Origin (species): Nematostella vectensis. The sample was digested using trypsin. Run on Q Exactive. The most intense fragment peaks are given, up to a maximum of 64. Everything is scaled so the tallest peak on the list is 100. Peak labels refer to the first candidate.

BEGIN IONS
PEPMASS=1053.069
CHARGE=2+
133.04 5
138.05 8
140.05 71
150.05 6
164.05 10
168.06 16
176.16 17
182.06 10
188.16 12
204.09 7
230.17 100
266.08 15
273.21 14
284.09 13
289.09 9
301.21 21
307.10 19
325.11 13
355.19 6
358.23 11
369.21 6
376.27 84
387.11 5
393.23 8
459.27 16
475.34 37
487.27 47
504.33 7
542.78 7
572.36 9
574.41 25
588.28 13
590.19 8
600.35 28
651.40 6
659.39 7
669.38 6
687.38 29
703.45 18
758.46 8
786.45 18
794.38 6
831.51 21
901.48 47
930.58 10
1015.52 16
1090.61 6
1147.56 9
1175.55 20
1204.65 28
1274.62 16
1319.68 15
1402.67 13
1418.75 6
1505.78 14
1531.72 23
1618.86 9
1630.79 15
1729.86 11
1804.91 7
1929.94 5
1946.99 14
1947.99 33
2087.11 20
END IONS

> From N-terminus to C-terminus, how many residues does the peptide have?
It contains 15 residues.

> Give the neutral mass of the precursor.
2104.123 Da [(m/z − 1.00728) × 2].

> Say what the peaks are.
mz,ion
230.17,cleaved tag
376.27,y1+
487.27,b3+
901.48,b7+
475.34,y2+
687.38,b5+
1204.65,y8+
600.35,b4+
574.41,y3+
1531.72,b12+
831.51,y5+
301.21,b1+
1175.55,b9+
786.45,b6+
703.45,y4+
1015.52,b8+
459.27,a3+
1274.62,b10+
1319.68,y9+
1630.79,b13+
273.21,a1+
1505.78,y11+
1402.67,b11+
1729.86,b14+
358.23,b2+
930.58,y6+
572.36,a4+
1618.86,y12+
1147.56,a9+
758.46,a6+
659.39,a5+
1804.91,y14+
1090.61,y7+
669.38,b5-H2O+
1418.75,y10+
133.04,imm. C(cam)

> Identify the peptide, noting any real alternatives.
  (+229.16)-AGELSVDNC(+57.02)VQEVVK(+229.16): very strong

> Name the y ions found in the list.
y1, y2, y3, y4, y5, y6, y7, y8, y9, y10, y11, y12 and y14.

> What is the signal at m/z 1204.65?
Identity of m/z 1204.65: y8+ - the last 8 residues (NCVQEVVK), charge 1+.

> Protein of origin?
Uncharacterized protein (NEMVEDRAFT_v1g231946, A7RKZ0), residues 196 to 210.

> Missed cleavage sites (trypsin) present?
None present.